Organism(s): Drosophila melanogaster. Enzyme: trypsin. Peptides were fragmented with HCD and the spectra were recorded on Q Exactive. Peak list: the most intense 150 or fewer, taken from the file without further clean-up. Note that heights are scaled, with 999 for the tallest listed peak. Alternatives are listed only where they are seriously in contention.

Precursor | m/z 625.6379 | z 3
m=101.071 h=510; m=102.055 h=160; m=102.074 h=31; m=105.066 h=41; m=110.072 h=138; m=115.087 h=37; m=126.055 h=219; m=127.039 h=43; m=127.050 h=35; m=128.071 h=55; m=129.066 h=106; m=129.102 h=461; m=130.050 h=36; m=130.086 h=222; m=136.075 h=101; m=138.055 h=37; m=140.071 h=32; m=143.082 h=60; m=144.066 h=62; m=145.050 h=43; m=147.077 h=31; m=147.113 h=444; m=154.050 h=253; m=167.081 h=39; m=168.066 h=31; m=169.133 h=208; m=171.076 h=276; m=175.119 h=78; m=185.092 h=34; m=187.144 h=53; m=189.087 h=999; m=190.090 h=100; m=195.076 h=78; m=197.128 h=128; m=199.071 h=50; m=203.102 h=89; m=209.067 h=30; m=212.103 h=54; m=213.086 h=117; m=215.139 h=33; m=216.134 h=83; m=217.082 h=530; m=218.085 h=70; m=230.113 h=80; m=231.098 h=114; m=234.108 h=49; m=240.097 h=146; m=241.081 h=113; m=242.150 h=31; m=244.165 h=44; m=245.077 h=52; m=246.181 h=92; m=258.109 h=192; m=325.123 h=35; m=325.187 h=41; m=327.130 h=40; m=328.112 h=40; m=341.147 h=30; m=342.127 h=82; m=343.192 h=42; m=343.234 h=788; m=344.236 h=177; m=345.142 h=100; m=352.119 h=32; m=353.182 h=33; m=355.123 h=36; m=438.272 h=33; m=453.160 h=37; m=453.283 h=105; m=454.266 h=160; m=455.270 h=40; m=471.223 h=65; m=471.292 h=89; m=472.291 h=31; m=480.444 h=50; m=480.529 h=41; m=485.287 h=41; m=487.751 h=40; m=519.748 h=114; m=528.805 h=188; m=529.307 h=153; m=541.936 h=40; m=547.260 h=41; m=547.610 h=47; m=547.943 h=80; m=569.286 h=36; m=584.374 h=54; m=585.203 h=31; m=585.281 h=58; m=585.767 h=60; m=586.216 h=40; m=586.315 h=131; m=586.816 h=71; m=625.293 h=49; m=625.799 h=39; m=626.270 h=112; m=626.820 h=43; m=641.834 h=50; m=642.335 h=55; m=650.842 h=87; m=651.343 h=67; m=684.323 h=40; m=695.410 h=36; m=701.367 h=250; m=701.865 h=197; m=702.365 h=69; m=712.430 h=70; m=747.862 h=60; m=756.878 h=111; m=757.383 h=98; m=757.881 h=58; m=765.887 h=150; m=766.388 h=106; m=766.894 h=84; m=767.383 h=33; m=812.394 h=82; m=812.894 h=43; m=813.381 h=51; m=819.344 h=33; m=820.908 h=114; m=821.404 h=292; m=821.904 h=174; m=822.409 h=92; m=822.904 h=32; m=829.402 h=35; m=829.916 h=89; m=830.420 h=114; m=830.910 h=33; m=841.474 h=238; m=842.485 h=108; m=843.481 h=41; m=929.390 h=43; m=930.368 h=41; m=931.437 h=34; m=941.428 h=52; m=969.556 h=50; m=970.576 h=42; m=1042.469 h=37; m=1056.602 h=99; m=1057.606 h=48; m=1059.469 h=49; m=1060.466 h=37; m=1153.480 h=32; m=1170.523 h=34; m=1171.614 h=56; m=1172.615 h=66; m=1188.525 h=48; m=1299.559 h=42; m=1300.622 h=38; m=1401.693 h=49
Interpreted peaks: 147.113 [y1], 246.181 [y2], 343.234 [y3], 471.292 [y4], 584.374 [y5], 712.430 [y6], 841.474 [y7], 485.287 [y8(2+)], 1056.602 [y9], 528.805 [y9(2+)], 1171.614 [y10], 586.315 [y10(2+)], 650.842 [y11(2+)], 701.367 [y12(2+)], 765.887 [y13(2+)], 829.916 [y14(2+)], 217.082 [b2], 345.142 [b3], 129.102 [y1-H2O], 130.086 [y1-NH3], 453.283 [y4-H2O], 454.266 [y4-NH3], 695.410 [y6-NH3], 641.834 [y11-H2O(2+)], 642.335 [y11-NH3(2+)], 756.878 [y13-H2O(2+)], 820.908 [y14-H2O(2+)], 821.404 [y14-NH3(2+)], 199.071 [b2-H2O], 327.130 [b3-H2O], 328.112 [b3-NH3], 189.087 [a2], 169.133 [int(PV-CO)], 197.128 [int(PV)], 203.102 [int(ET-CO)], 213.086 [int(ET-H2O)], 216.134 [int(SK)], 230.113 [int(EQ-CO)], 231.098 [int(ET)], 240.097 [int(EQ-H2O)], 242.150 [int(QI)], 245.077 [int(ED)], 258.109 [int(EQ)], 325.187 [int(QPV)], 438.272 [int(IQPV)], 101.071 [imm Q], 102.055 [imm E], 102.074 [imm Q 13C], 190.090 [a2 13C], 218.085 [b2 13C], 344.236 [y3 13C], 455.270 [y4-NH3 13C], 529.307 [y9(2+) 13C], 586.816 [y10(2+) 13C], 651.343 [y11(2+) 13C], 701.865 [y12(2+) 13C], 702.365 [y12(2+) 13C2], 757.383 [y13-H2O(2+) 13C], 757.881 [y13-H2O(2+) 13C2], 766.388 [y13(2+) 13C], 766.894 [y13(2+) 13C2], 821.904 [y14-NH3(2+) 13C], 822.409 [y14-NH3(2+) 13C2], 822.904 [y14-NH3(2+) 13C3], 830.420 [y14(2+) 13C], 842.485 [y7 13C], 843.481 [y7 13C2], 1057.606 [y9 13C], 1172.615 [y10 13C]
Match: SEQETEDSKEQIQPVK
Conf.: secure
Modified residues: none; Elemental formula: C77H127N21O33; Monoisotopic mass: 1873.8905 Da; Precursor error: +0.7 ppm; Share of listed intensity explained: 69%; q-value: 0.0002; From protein: Surfeit locus protein 6 homolog (Surf6, Q9VDS6); Neutral mass: 1873.892 Da; Order not shown by the fragments: S1-E2